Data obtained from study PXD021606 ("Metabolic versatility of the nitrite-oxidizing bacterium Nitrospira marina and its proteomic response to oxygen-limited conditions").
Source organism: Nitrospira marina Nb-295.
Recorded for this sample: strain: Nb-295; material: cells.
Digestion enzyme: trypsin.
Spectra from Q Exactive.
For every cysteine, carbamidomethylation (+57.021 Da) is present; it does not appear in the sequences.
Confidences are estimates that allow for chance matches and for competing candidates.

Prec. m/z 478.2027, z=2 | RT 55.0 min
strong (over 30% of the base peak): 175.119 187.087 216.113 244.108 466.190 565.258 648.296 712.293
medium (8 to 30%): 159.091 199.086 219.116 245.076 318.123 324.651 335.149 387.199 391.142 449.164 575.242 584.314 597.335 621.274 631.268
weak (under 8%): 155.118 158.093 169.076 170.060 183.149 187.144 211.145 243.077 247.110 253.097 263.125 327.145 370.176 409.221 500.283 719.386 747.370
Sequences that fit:
1) GWM(+15.99)VMCR, probability 98%
Modifications: oxidation on M3 | Formula: C39H62N12O10S3 | Calculated monoisotopic mass: 954.3874 Da | Mass error: +3.6 ppm | Matched intensity: 71% | Bond coverage: 5 of 6 | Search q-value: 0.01 | Observed mass: 954.391 Da
Annotation: 158.093 = y1-NH3; 159.091 = imm W; 175.119 = y1; 216.113 = a2; 219.116 = int. M(+15.99)V-CO; 244.108 = b2; 247.110 = int. M(+15.99)V; 318.123 = y2-NH3; 327.145 = b3-CH4SO; 335.149 = y2; 391.142 = b3; 449.164 = y3-NH3; 466.190 = y3; 565.258 = y4; 648.296 = y5-CH4SO; 712.293 = y5